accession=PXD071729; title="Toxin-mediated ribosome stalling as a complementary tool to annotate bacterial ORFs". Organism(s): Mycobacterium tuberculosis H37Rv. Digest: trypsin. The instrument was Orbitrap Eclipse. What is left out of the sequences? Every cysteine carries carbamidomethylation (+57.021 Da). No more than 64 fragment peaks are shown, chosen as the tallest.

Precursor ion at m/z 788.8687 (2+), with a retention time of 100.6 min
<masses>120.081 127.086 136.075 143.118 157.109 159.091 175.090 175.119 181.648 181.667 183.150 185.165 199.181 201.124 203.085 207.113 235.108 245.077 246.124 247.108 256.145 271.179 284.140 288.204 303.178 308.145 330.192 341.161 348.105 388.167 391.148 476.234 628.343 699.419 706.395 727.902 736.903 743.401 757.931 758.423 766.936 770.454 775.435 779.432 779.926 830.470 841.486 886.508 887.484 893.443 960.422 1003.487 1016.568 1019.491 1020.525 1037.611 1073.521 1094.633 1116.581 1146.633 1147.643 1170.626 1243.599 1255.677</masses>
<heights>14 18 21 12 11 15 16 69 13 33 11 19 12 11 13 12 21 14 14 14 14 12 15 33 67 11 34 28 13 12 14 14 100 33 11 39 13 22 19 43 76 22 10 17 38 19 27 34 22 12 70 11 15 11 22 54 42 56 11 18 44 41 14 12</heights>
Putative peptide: AMMGILGCDPLDQR (firm)
Modified residues: only the fixed ones
Elemental formula: C64H109N19O21S3
Theoretical neutral mass: 1575.7208 Da
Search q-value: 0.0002
From protein: Cysteine--tRNA ligase (cysS, P9WFW1)
Protein positions: 388-401
Observed mass: 1575.723 Da
Ion assignments: 175.119 is y(1) | 303.178 is y(2) | 628.343 is y(5) | 960.422 is y(8) | 203.085 is b(2) | 391.148 is b(4) | 157.109 is y(1)-H2O | 175.090 is a(2)